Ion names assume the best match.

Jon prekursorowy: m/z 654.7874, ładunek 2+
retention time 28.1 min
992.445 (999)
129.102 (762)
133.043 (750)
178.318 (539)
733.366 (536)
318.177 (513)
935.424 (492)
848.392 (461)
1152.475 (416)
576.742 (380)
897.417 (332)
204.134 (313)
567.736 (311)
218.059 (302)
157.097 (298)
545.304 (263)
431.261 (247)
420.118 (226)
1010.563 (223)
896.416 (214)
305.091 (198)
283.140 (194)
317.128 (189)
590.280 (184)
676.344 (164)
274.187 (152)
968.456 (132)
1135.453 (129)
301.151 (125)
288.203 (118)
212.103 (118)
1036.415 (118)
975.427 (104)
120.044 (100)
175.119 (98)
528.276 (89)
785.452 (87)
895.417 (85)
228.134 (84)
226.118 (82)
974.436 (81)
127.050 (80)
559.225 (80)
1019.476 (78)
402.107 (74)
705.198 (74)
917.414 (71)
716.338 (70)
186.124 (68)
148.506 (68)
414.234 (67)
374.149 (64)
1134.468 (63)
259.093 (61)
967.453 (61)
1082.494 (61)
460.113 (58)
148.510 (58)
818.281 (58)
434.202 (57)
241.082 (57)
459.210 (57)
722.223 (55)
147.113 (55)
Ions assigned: 147.113 is y1 +K | 204.134 is y2 +G | 318.177 is y3 +N | 431.261 is y4 +I | 545.304 is y5 +N | 676.344 is y6 +M | 733.366 is y7 +G | 848.392 is y8 +D | 935.424 is y9 +S | 992.445 is y10 +G | 1152.475 is y11 +C(cam) | 576.742 is y11^2 | 157.097 is b2 +GV | 317.128 is b3 +C(cam) | 374.149 is b4 +G | 186.124 is y2-18 | 301.151 is y3-17 | 414.234 is y4-17 | 528.276 is y5-17 | 716.338 is y7-17 | 917.414 is y9-18 | 459.210 is y9-18^2 | 974.436 is y10-18 | 975.427 is y10-17 | 1134.468 is y11-18 | 1135.453 is y11-17 | 567.736 is y11-18^2 | 129.102 is a2 | 218.059 is int C(cam)G | 228.134 is int NI | 305.091 is int C(cam)GS | 420.118 is int C(cam)GSD | 133.043 is immonium C(cam)
Call: GVC(cam)GSDGMNINGK
Certainty: 99%
PTMs: carbamidomethylation on C3
Calculated monoisotopic mass: 1307.5598 Da
Precursor mass error: +0.3 ppm
Matched intensity: 70%
Cleavages seen: 11 of 12
Specificity: one end was not made by the enzyme
Residues whose order the peaks leave open: G1-V2

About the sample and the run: Conditions of this sample: organism: Homo sapiens; method: Orbitrap Fusion Lumos, trypsin digest, EThcD. Digestion was done with trypsin. Tandem mass spectra were obtained by HCD.